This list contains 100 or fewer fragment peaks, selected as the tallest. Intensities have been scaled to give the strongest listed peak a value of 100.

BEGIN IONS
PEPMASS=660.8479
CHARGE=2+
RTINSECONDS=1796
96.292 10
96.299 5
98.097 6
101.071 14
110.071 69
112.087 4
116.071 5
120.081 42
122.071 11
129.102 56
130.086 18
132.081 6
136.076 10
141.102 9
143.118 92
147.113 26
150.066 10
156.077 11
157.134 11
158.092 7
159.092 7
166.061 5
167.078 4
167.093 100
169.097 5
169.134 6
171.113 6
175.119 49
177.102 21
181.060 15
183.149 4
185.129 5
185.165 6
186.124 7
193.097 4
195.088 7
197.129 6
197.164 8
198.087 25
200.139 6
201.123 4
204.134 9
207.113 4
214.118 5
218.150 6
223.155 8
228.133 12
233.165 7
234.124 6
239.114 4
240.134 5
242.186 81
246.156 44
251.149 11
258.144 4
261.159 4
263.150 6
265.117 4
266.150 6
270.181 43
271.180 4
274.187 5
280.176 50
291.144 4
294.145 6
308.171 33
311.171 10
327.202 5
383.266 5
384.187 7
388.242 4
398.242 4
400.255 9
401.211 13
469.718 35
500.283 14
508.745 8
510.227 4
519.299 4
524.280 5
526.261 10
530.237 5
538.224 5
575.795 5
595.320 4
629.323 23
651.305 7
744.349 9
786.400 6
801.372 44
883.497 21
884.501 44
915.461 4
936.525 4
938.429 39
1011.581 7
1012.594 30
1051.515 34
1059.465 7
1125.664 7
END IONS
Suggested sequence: [Carbamidomethyl]-LVLHGDEVPER
ID confidence: strong
Mods: carbamidomethylation on the N-terminus | Elemental formula: C57H93N17O19 | Calculated mass: 1319.6834 Da | Precursor error: -1.6 ppm | Explained intensity: 49% | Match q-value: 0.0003 | Source protein: Glutathione S-transferase YfcF (yfcF, P77544) | Organism: Escherichia coli
Labelled peaks: 110.07 = imm H, 112.09 = imm R-NH3, 143.12 = a1, 158.09 = y1-NH3, 167.09 = int. HG-CO, 169.13 = int. VP-CO, 171.11 = b1, 175.12 = y1, 195.09 = int. HG, 197.13 = int. VP, 223.16 = int. LH-CO, 242.19 = a2, 251.15 = int. LH, 270.18 = b2, 308.17 = int. LHG, 383.27 = b3, 384.19 = y3-NH3, 401.21 = y3, 469.72 = y8^2, 500.28 = y4, 526.26 = y9^2, 575.80 = y10^2, 629.32 = y5, 744.35 = y6, 801.37 = y7, 938.43 = y8, 1051.52 = y9

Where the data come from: Source organism: Escherichia coli. The digestion used trypsin. Instrument used: Q Exactive. Fragmentation used: HCD.